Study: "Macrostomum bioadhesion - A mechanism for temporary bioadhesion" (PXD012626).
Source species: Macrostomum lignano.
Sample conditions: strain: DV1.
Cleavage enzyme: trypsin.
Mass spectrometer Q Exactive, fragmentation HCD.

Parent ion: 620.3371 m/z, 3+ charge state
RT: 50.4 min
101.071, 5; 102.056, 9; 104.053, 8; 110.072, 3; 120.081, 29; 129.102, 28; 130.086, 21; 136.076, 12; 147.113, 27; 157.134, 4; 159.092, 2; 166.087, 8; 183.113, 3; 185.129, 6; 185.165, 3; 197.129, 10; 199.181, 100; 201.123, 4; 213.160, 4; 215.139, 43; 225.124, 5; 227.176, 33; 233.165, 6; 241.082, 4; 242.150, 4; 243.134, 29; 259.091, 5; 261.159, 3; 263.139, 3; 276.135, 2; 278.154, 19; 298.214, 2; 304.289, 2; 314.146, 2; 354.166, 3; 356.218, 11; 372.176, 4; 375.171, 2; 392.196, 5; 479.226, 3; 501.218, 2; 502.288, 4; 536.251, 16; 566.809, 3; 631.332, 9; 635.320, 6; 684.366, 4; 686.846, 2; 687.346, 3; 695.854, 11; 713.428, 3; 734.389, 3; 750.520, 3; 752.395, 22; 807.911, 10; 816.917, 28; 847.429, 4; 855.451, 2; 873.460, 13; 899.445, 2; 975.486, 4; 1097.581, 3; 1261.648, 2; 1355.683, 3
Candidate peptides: {"ILELEEELRVVGSNMK": "99%"}
PTMs: none; Molecular formula: C80H139N21O27S; Calculated mass: 1857.9870 Da; Cleavages seen: 14 of 15
Peaks accounted for:
101.071, 5 "unknown"; 102.056, 9 "imm. E"; 104.053, 8 "imm. M"; 110.072, 3 "unknown"; 120.081, 29 "unknown"; 129.102, 28 "y1-H2O"; 130.086, 21 "y1-NH3"; 136.076, 12 "unknown"; 147.113, 27 "y1"; 157.134, 4 "unknown"; 159.092, 2 "unknown"; 166.087, 8 "unknown"; 183.113, 3 "unknown"; 185.129, 6 "unknown"; 185.165, 3 "unknown"; 197.129, 10 "unknown"; 199.181, 100 "a2"; 201.123, 4 "unknown"; 213.160, 4 "unknown"; 215.139, 43 "LE-CO internal"; 225.124, 5 "LE-H2O internal"; 227.176, 33 "b2"; 233.165, 6 "unknown"; 241.082, 4 "EE-H2O internal"; 242.150, 4 "unknown"; 243.134, 29 "LE internal"; 259.091, 5 "EE internal"; 261.159, 3 "unknown"; 263.139, 3 "unknown"; 276.135, 2 "unknown"; 278.154, 19 "y2"; 298.214, 2 "unknown"; 304.289, 2 "unknown"; 314.146, 2 "unknown"; 354.166, 3 "ELE-H2O internal"; 356.218, 11 "b3"; 372.176, 4 "ELE internal"; 375.171, 2 "y3-NH3"; 392.196, 5 "y3"; 479.226, 3 "y4"; 501.218, 2 "ELEE internal"; 502.288, 4 "y9^2+"; 536.251, 16 "y5"; 566.809, 3 "y10^2+"; 631.332, 9 "y11^2+"; 635.320, 6 "y6"; 684.366, 4 "unknown"; 686.846, 2 "y12-H2O^2+"; 687.346, 3 "y12-NH3^2+"; 695.854, 11 "y12^2+"; 713.428, 3 "unknown"; 734.389, 3 "y7"; 750.520, 3 "unknown"; 752.395, 22 "y13^2+"; 807.911, 10 "y14-H2O^2+"; 816.917, 28 "y14^2+"; 847.429, 4 "unknown"; 855.451, 2 "unknown"; 873.460, 13 "y15^2+"; 899.445, 2 "unknown"; 975.486, 4 "unknown"; 1097.581, 3 "unknown"; 1261.648, 2 "y11"; 1355.683, 3 "unknown"